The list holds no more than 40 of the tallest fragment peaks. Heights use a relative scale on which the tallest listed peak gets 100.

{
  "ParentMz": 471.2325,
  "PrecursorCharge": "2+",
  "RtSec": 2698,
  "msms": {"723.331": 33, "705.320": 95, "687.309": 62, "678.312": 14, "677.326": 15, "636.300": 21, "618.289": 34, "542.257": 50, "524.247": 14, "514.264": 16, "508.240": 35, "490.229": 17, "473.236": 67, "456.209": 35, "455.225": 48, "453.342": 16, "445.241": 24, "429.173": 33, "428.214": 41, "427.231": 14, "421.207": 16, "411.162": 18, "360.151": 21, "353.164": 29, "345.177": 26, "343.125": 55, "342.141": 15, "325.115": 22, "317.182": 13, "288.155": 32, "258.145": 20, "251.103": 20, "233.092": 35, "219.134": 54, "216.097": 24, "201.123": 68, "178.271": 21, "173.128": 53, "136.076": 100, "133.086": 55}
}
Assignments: {"219.134": "y2 +LS", "216.097": "b2 +QS", "360.151": "b4 +SG", "473.236": "b5 +L", "636.300": "b6 +Y", "723.331": "b7 +S", "201.123": "y2-H2O", "288.155": "y3-H2O", "342.141": "b4-H2O", "343.125": "b4-NH3", "455.225": "b5-H2O", "456.209": "b5-NH3", "618.289": "b6-H2O", "705.320": "b7-H2O", "445.241": "a5", "233.092": "internal-YS-H2O", "251.103": "internal-YS", "258.145": "internal-SGL", "345.177": "internal-SSGL", "421.207": "internal-SGLY", "136.076": "imm. Y"}
Putative peptide: QSSGLYSLS 99%
Elemental formula: C40H64N10O16 | Share of listed intensity explained: 61% | Bond coverage: 5 of 8 | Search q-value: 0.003 | Neutral mass: 940.450 Da

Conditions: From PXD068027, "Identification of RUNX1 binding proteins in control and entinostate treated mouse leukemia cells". The biological material was derived from Mus musculus. The protein sample was treated with trypsin for digestion. Acquired on Orbitrap Fusion Lumos with HCD.